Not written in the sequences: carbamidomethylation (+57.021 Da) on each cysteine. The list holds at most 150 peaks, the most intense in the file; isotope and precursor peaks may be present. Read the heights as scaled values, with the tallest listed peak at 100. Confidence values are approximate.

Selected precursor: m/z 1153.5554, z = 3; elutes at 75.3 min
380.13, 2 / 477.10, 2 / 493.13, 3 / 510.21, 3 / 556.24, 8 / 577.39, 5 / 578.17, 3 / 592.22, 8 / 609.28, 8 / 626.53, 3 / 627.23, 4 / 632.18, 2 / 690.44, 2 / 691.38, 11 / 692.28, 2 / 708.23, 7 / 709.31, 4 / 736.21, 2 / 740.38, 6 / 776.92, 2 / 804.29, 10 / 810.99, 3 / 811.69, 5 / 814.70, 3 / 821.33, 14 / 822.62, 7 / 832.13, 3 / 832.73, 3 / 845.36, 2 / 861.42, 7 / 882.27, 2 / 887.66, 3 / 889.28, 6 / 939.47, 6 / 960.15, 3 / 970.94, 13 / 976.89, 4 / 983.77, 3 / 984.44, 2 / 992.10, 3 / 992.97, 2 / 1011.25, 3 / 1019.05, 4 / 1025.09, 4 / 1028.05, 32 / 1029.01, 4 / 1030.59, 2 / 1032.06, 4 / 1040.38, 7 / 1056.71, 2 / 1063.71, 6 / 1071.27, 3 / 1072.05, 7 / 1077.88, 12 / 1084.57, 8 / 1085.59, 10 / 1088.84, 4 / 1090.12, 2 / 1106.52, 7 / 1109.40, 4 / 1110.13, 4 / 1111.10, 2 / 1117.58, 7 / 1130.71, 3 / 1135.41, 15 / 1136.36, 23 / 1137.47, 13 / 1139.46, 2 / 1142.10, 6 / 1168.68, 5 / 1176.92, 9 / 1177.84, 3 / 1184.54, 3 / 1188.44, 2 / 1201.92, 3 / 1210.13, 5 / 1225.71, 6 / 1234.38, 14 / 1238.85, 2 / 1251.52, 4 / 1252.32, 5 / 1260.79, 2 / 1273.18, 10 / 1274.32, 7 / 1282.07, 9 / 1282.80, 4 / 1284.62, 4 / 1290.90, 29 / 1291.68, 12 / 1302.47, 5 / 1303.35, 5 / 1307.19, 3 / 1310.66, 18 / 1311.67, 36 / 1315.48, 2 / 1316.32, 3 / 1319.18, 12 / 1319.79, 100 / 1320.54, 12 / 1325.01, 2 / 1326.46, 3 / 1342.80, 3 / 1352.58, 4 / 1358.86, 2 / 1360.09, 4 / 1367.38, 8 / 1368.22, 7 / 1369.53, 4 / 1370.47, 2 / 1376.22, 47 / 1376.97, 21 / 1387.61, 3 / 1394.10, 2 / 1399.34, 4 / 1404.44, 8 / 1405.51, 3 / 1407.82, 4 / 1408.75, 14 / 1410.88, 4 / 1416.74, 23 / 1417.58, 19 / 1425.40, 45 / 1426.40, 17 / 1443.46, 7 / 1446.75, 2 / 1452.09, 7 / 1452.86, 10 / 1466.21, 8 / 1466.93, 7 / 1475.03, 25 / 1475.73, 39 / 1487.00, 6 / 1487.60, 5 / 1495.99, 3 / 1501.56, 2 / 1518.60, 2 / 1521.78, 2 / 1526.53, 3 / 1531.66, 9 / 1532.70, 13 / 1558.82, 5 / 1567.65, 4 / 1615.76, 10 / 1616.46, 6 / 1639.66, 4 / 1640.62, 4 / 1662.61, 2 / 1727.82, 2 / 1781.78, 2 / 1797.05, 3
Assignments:
627.23 y_5
740.38 y_6 +L
939.47 y_8 +QA
970.94 y_17^2+
1028.05 y_18^2+ +N
1084.57 y_19^2+ +I
1176.92 y_21^2+ +GQ
1234.38 y_22^2+ +N
1290.90 y_23^2+ +N
1319.79 y_24^2+ +G
1376.22 y_25^2+ +I
1425.40 y_26^2+ +V
1475.03 y_27^2+ +V
1531.66 y_28^2+ +I
1615.76 y_30^2+ +PA
1077.88 y_30^3+
510.21 b_5
821.33 b_8 +VVI
1106.52 b_11 +GNN
1282.07 y_23-18^2+
1310.66 y_24-18^2+
1367.38 y_25-18^2+
592.22 b_6-17
691.38 b_7-17
1416.74 b_27^2+ or y_26-18^2+
692.28 b_7-17 isotope
Leading candidate: NNPAIVVIGNNGQINYDHQNDGATQALASCQR[Label:13C(6)]
Confidence in the match: confident
Modifications: a heavy SILAC label on R32; Calculated mass: 3457.6489 Da; Intensity explained: 40%; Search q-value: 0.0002; Protein: Protein ERGIC-53 (Lman1, Q9D0F3); Species: Mus musculus; Measured neutral mass: 3457.644 Da

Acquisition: The sample is from Mus musculus. The proteins had been digested by trypsin. MS used: LTQ Orbitrap. Fragments were measured at unit resolution, so match them within 0.5 m/z.